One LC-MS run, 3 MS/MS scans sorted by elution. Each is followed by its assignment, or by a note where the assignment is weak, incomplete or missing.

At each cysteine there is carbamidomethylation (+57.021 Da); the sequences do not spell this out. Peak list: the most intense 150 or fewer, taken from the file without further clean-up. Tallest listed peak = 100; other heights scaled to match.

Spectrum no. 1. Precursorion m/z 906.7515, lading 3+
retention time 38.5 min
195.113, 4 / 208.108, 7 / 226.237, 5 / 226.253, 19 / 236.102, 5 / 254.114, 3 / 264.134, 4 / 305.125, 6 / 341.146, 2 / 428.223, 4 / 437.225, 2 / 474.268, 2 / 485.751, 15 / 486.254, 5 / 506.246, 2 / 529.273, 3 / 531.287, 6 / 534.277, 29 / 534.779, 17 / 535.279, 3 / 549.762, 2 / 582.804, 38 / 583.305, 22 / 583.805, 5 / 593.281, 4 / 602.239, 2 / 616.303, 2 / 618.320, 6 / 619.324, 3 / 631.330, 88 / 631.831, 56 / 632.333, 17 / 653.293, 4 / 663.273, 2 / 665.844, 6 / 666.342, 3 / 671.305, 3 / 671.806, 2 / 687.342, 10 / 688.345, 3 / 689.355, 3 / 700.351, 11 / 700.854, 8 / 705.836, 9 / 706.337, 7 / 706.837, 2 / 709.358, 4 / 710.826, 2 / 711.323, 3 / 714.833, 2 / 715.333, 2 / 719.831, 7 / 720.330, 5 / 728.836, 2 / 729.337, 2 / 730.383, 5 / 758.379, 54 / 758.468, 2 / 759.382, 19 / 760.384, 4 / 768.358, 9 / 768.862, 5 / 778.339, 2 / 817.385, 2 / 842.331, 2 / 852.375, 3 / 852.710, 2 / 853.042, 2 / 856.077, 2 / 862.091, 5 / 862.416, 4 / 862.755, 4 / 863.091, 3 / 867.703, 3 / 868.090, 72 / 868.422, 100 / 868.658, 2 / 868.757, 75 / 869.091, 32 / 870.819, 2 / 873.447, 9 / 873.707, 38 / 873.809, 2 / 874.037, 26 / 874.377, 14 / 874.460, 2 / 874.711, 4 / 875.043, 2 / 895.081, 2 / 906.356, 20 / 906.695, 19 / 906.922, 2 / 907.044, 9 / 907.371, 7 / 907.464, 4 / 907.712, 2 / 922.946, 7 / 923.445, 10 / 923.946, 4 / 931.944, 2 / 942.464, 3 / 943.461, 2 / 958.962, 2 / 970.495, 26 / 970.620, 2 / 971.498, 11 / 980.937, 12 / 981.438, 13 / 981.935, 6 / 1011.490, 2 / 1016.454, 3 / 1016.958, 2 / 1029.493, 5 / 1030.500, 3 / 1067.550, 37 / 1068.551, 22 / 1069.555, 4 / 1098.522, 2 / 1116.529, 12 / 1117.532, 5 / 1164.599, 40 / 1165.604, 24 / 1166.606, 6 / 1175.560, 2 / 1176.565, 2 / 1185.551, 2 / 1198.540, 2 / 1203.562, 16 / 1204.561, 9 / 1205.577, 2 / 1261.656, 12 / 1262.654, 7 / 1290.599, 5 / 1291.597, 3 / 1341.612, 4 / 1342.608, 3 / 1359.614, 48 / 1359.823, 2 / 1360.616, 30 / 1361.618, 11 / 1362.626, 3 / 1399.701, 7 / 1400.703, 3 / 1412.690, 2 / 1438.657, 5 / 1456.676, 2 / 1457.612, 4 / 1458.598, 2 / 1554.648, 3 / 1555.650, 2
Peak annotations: 474.268 y_4 | 531.287 y_5 +G | 618.320 y_6 +S | 689.355 y_7 +A | 873.447 y_9 +PS | 437.225 y_9(2+) | 970.495 y_10 +P | 485.751 y_10(2+) | 1067.550 y_11 +P | 534.277 y_11(2+) | 1164.599 y_12 +P | 582.804 y_12(2+) | 1261.656 y_13 +P | 631.330 y_13(2+) | 714.833 y_14(2+) +S(+79.97) | 980.937 y_20(2+) | 1016.454 y_21(2+) +A | 428.223 b_4 | 529.273 b_5 +T | 616.303 b_6 +S | 687.342 b_7 +A | 758.379 b_8 +A | 942.464 b_10 +PS | 1029.493 b_11 +S | 1116.529 b_12 +S | 1203.562 b_13 +S | 1290.599 b_14 +S | 1554.648 b_16 +S(+79.97)P | 665.844 y_14-H3PO4(2+) | 709.358 y_15-H3PO4(2+) | 931.944 y_20-H3PO4(2+) | 1011.490 b_11-H2O | 506.246 b_11-H2O(2+) | 1098.522 b_12-H2O | 549.762 b_12-H2O(2+) | 1185.551 b_13-H2O | 593.281 b_13-H2O(2+) | 1359.614 b_15-H3PO4 | 1456.676 b_16-H3PO4 | 728.836 b_16-H3PO4(2+) | 922.946 b_20-H3PO4(2+) | 730.383 a_8 | 1175.560 a_13 | 195.113 internal PP | 486.254 y_10(2+) M+1 | 534.779 y_11(2+) M+1 | 535.279 y_11(2+) M+2 | 583.305 y_12(2+) M+1 | 583.805 y_12(2+) M+2 | 619.324 y_6 M+1 | 631.831 y_13(2+) M+1 | 632.333 y_13(2+) M+2 | 666.342 y_14-H3PO4(2+) M+1 | 688.345 b_7 M+1 | 715.333 y_14(2+) M+1 | 729.337 b_16-H3PO4(2+) M+1 | 759.382 b_8 M+1 | 760.384 b_8 M+2 | 923.445 b_20-H3PO4(2+) M+1 | 923.946 b_20-H3PO4(2+) M+2 | 943.461 b_10 M+1 | 971.498 y_10 M+1 | 981.438 y_20(2+) M+1 | 981.935 y_20(2+) M+2 | 1016.958 y_21(2+) M+1 | 1030.500 b_11 M+1 | 1068.551 y_11 M+1 | 1069.555 y_11 M+2 | 1117.532 b_12 M+1 | 1165.604 y_12 M+1 | 1166.606 y_12 M+2 | 1176.565 a_13 M+1 | 1204.561 b_13 M+1 | 1262.654 y_13 M+1 | 1291.597 b_14 M+1 | 1360.616 b_15-H3PO4 M+1 | 1361.618 b_15-H3PO4 M+2 | 1362.626 b_15-H3PO4 M+3 | 1555.650 b_16 M+1
Leading candidate: RAEATSAAPSSSSSS(+79.97)PPPPPSASGPTTR (0.98)

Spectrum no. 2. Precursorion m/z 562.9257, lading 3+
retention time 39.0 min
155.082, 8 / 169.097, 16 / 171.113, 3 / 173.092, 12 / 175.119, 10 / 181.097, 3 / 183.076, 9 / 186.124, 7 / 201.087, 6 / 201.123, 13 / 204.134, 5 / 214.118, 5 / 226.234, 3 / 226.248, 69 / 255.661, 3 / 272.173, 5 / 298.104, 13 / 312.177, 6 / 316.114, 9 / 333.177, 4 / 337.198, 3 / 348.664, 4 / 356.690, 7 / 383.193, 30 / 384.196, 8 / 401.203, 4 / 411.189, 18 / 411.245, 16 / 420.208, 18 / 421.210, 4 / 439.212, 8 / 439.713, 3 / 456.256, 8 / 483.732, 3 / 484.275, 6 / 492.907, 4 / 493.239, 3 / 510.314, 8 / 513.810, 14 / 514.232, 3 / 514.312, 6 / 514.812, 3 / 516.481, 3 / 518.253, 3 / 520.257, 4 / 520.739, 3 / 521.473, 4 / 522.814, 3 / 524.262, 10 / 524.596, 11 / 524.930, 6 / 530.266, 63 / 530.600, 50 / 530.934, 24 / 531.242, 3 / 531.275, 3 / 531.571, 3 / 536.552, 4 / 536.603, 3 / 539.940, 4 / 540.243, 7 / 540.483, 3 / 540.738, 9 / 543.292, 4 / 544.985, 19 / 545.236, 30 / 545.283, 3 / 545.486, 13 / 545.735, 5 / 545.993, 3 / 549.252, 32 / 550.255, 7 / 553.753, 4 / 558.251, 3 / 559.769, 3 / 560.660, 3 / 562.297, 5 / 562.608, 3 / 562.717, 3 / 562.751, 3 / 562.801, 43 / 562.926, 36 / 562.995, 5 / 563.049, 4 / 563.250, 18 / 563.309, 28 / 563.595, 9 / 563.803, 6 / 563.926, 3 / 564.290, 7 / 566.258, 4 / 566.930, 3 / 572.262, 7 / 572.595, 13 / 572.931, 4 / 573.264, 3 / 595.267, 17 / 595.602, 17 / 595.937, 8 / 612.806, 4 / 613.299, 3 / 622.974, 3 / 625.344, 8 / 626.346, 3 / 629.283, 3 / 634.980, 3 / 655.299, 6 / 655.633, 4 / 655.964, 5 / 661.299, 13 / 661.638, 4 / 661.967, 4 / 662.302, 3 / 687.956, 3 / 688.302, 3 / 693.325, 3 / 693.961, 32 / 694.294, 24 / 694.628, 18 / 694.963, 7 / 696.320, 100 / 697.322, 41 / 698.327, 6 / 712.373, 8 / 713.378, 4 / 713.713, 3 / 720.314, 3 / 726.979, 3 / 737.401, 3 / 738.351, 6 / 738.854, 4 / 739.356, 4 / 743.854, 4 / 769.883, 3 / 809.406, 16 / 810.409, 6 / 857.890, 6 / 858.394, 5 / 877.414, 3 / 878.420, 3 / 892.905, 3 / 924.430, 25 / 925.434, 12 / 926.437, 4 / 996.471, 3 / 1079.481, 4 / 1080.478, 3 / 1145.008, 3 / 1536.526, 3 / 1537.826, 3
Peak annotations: 175.119 y_1 +R | 312.177 y_2 +H | 411.245 y_3 +V | 510.314 y_4 +V | 255.661 y_4(2+) | 625.344 y_5 +D | 712.373 y_6 +S | 356.690 y_6(2+) | 171.113 b_2 +IG | 688.302 b_14(2+) | 612.806 y_12-H3PO4(2+) | 738.351 y_15-H3PO4(2+) | 877.414 b_10-H3PO4 | 439.212 b_10-H3PO4(2+) | 1079.481 b_12-H3PO4 | 540.243 b_12-H3PO4(2+) | 530.266 parent-H3PO4(3+) | 562.926 parent(3+) | 439.713 b_10-H3PO4(2+) M+1 | 530.600 parent-H3PO4(3+) M+1 | 530.934 parent-H3PO4(3+) M+2 | 626.346 y_5 M+1 | 713.378 y_6 M+1 | 738.854 y_15-H3PO4(2+) M+1 | 739.356 y_15-H3PO4(2+) M+2 | 878.420 b_10-H3PO4 M+1 | 1080.478 b_12-H3PO4 M+1
Leading candidate: IGGHGGLS(+79.97)TDSDVVHR (0.70) / IGGHGGLST(+79.97)DSDVVHR (0.30)
Localization is not certain.

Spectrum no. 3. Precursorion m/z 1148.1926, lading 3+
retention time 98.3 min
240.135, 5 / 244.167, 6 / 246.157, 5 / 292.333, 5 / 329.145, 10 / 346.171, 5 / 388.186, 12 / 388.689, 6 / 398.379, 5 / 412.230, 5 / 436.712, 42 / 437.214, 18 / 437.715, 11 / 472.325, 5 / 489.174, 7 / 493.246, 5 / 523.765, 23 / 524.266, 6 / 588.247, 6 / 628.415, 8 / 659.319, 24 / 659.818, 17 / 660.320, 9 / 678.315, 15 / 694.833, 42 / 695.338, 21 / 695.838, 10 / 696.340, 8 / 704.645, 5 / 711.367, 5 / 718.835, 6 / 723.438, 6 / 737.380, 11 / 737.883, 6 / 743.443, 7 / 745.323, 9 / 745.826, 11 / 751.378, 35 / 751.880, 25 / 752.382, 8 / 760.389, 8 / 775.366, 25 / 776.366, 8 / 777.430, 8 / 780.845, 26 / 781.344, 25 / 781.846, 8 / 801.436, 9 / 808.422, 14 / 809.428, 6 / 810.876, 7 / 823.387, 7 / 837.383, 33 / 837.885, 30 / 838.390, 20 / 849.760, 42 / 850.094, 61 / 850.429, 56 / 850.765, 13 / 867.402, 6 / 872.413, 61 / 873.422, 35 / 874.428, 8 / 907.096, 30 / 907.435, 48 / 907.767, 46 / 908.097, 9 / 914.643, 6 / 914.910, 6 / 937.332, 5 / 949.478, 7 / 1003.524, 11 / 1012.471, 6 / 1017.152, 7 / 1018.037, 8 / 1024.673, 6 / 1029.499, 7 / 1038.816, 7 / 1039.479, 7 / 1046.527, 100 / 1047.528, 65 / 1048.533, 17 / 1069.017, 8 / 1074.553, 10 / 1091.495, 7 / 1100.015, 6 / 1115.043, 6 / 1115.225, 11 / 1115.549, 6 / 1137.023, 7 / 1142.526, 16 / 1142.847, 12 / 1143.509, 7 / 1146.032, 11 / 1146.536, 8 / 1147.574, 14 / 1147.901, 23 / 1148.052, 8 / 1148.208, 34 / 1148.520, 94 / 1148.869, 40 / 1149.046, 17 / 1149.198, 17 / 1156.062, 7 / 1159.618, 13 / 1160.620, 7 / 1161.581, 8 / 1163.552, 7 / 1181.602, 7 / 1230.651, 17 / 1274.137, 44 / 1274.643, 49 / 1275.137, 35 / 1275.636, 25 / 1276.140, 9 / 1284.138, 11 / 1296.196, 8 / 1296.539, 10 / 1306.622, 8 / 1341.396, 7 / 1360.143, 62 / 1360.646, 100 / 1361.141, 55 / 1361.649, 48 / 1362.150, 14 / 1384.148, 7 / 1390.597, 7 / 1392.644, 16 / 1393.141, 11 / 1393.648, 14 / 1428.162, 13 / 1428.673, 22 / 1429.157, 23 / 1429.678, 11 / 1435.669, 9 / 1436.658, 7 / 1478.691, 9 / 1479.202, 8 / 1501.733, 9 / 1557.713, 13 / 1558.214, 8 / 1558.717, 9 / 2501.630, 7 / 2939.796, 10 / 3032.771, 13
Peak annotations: 246.157 y_2 +AR | 472.325 y_4 +IL | 628.415 y_6 +GV | 743.443 y_7 +D | 1003.524 y_9 +ME | 1074.553 y_10 +A | 1161.581 y_11 +S | 1435.669 y_14 +GGC | 810.876 y_16(2+) +GQ | 1146.032 y_22(2+) | 1306.622 y_25(2+) +ALH | 1392.644 y_27(2+) +GD | 1428.162 y_28(2+) +A | 1557.713 y_30(2+) +CV | 1038.816 y_30(3+) | 329.145 b_3 +DNV | 489.174 b_4 +C | 588.247 b_5 +V | 1137.023 y_22-H2O(2+) | 1360.646 y_27-CH4SO(2+) | 1384.148 y_27-NH3(2+) | 1142.526 parent-NH3(3+) | 1146.536 y_22(2+) M+1 | 1361.141 y_27-CH4SO(2+) M+1 | 1361.649 y_27-CH4SO(2+) M+2 | 1362.150 y_27-CH4SO(2+) M+3 | 1393.141 y_27(2+) M+1 | 1393.648 y_27(2+) M+2 | 1428.673 y_28(2+) M+1 | 1558.214 y_30(2+) M+1 | 1558.717 y_30(2+) M+2
Leading candidate: DNVCVAGDALHPM(+15.99)TPDIGQGGCSAMEDGVILAR (0.99)

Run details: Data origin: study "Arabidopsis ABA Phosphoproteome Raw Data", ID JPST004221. The sample was taken from Arabidopsis thaliana. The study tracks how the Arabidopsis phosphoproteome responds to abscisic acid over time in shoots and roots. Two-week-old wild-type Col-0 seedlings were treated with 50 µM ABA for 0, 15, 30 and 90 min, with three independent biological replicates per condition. Enzyme used for proteolysis: trypsin. Fragmentation was carried out by HCD, with Q Exactive as the instrument.